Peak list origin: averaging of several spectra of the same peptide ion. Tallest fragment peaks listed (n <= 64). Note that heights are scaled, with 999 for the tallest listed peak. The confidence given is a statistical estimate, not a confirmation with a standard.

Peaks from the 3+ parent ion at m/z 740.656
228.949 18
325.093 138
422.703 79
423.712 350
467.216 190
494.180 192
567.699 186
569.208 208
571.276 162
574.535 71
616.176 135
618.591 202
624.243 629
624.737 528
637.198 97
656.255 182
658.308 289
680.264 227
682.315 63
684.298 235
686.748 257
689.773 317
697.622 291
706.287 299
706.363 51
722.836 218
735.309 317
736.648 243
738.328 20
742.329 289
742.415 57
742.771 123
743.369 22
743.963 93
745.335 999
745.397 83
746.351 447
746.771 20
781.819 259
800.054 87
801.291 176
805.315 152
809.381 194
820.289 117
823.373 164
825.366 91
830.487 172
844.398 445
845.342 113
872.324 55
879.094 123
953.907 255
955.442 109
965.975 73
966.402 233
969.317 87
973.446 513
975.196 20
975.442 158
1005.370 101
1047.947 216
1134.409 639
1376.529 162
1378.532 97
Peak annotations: 745.34 = y7; 1134.41 = b10; 624.24 = b11 2+; 624.74 = b11 2+ iso1; 973.45 = y9; 746.35 = y7 iso1; 844.40 = y8; 658.31 = y6; 781.82 = b14 2+; 680.26 = b12-NH3 2+; 494.18 = b9-H2O 2+; 567.70 = b10 2+; 656.26 = b6-H2O; 571.28 = y5; 1376.53 = b12; 955.44 = y9-H2O; 1005.37 = b9; 422.70 = y8 2+; 872.32 = b8-H2O
First choice: EDASDRESDEIEVSSATHDK 90%
Mods: none; Elemental formula: C87H138N26O42; Calculated monoisotopic mass: 2218.9462 Da; Backbone bonds with an ion: 7 of 19; Order not fixed by the main ion series: E1-D9, A16-K20

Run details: The specimen is from Zea mays. Fragmentation technique: CID.